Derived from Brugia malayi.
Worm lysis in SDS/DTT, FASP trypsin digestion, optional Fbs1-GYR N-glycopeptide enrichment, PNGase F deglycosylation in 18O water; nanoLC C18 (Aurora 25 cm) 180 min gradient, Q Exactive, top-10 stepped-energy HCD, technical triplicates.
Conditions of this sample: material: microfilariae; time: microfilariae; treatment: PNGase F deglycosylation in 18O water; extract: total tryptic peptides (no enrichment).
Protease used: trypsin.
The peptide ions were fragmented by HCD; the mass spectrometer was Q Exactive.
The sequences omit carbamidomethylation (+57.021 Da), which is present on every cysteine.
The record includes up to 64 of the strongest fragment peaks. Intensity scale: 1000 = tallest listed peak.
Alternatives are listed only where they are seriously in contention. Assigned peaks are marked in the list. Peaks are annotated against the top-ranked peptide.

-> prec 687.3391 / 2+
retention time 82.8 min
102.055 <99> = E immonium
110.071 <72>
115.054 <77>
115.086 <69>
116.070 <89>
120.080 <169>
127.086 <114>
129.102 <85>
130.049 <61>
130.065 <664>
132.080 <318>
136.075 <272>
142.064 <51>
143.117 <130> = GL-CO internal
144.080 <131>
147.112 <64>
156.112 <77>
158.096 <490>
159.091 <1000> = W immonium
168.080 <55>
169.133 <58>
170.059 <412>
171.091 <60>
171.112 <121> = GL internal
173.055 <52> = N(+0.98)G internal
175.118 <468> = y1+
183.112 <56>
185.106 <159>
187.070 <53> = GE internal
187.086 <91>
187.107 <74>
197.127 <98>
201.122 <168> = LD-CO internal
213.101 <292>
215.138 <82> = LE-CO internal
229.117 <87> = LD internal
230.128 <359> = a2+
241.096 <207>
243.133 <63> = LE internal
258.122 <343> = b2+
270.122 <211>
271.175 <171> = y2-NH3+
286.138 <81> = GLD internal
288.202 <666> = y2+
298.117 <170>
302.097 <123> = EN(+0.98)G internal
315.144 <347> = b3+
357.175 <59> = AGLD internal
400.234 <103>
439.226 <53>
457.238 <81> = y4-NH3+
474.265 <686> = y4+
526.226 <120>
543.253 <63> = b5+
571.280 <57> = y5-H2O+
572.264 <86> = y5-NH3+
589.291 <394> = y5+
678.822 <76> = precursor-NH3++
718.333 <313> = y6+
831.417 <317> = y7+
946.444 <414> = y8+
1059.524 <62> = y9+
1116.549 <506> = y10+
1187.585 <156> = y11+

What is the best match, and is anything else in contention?
WAGLDLEN(+0.98)GEIR
Estimated probability: 99%

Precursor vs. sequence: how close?
The theoretical m/z is 687.3384, which gives an error of +1.0 ppm.

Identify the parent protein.
T-complex protein 1 subunit alpha (Bma-cct-1, A0A0K0JJG4), residues 489 to 500.

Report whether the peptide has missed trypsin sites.
None.